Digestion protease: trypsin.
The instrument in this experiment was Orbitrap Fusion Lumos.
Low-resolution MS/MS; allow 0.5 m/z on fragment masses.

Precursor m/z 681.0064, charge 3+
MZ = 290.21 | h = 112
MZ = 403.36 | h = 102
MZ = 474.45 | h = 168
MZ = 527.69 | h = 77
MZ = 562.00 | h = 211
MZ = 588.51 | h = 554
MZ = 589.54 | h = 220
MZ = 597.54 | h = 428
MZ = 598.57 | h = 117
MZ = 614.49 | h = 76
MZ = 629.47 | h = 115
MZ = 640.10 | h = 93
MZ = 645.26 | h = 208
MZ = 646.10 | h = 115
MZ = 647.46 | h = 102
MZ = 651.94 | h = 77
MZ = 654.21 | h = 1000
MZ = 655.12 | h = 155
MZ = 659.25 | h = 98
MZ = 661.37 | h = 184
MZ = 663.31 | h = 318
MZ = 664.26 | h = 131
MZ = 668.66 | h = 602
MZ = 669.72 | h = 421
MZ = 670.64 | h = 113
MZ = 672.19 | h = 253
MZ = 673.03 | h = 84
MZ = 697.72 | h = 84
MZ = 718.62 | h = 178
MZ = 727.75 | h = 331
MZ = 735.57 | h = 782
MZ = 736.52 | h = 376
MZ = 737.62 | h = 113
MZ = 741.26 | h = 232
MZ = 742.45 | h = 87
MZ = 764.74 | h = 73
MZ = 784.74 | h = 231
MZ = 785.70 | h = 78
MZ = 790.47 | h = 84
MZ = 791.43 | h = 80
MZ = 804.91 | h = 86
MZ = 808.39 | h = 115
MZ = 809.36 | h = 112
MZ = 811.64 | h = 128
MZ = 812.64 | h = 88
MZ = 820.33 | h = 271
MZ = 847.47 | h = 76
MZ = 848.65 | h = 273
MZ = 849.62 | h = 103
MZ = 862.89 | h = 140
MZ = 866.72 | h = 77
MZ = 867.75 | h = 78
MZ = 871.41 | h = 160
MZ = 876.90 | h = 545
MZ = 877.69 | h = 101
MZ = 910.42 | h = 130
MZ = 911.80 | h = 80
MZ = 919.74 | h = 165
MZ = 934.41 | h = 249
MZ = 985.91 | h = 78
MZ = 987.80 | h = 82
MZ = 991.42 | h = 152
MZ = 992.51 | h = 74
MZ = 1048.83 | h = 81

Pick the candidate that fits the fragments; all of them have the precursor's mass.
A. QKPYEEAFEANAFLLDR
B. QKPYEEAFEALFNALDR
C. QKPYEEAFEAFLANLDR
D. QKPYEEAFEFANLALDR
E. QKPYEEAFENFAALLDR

Option B.

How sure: 0.99
Interpreted peaks: 290.21 [y2]; 403.36 [y3]; 474.45 [y4]; 562.00 [b9²⁺]; 588.51 [y5]; 589.54 [y5 13C]; 597.54 [b10²⁺]; 629.47 [b5-NH3]; 654.21 [b11²⁺]; 727.75 [b12²⁺]; 735.57 [y6]; 736.52 [y6 13C]; 784.74 [b13²⁺]; 820.33 [b14²⁺]; 848.65 [y7]; 849.62 [y7 13C]; 867.75 [b15-H2O²⁺]; 876.90 [b15²⁺]; 919.74 [y8]; 934.41 [b16²⁺]; 1048.83 [y9]